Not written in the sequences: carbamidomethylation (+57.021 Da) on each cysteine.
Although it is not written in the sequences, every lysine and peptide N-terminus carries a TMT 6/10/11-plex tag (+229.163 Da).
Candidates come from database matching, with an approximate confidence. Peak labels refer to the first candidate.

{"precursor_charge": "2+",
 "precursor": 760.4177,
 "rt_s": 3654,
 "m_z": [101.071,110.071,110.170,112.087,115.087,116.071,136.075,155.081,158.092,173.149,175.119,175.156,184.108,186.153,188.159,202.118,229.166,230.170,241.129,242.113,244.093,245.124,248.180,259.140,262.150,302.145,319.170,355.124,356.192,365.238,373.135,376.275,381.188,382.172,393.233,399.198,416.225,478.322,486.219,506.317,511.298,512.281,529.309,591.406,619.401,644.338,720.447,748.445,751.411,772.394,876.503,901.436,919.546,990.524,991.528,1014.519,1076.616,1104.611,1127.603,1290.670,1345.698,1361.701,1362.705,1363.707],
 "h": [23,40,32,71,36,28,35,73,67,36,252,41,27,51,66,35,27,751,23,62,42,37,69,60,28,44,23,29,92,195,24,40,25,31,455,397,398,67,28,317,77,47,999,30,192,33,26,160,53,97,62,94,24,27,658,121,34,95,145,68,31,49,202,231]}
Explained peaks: 175.119 -> y1 +R | 262.150 -> y2 +S | 319.170 -> y3 +G | 416.225 -> y4 +P | 529.309 -> y5 +I | 644.338 -> y6 +D | 772.394 -> y7 +Q | 901.436 -> y8 +E | 1014.519 -> y9 +L | 1127.603 -> y10 +L | 393.233 -> b1 +Y | 506.317 -> b2 +L | 619.401 -> b3 +L | 748.445 -> b4 +E | 876.503 -> b5 +Q | 991.528 -> b6 +D | 1104.611 -> b7 +I | 158.092 -> y1-NH3 | 245.124 -> y2-NH3 | 302.145 -> y3-NH3 | 399.198 -> y4-NH3 | 511.298 -> y5-H2O | 512.281 -> y5-NH3 | 365.238 -> a1 | 478.322 -> a2 | 591.406 -> a3 | 720.447 -> a4 | 1076.616 -> a7 | 751.411 -> prec-H2O++ | 155.081 -> internal-PG | 242.113 -> internal-PGS | 244.093 -> internal-QD | 355.124 -> internal-EQD-H2O | 373.135 -> internal-EQD | 486.219 -> internal-LEQD | 101.071 -> imm Q | 112.087 -> imm R-NH3 | 136.075 -> imm Y | 230.170 -> whole tag
Candidate peptides: {"YLLEQDIPGSR": "high"}
Elemental formula: C65[13C]4H111N16[15N]O21 | Matched intensity: 82% | Backbone bonds with an ion: 10 of 10 | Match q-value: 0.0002 | Source protein: EH domain containing 2 (EHD2, I3J8B6) | Neutral mass: 1518.821 Da | Order taken from the database: none

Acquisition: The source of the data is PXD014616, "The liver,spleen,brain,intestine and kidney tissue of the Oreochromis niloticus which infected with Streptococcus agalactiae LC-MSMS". The specimen is from Oreochromis niloticus niloticus. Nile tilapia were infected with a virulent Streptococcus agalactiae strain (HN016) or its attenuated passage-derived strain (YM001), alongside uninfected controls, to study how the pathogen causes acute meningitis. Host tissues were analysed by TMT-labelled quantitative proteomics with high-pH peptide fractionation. Sample details: fraction: 10. Digest: trypsin. Data were collected with HCD fragmentation on Q Exactive.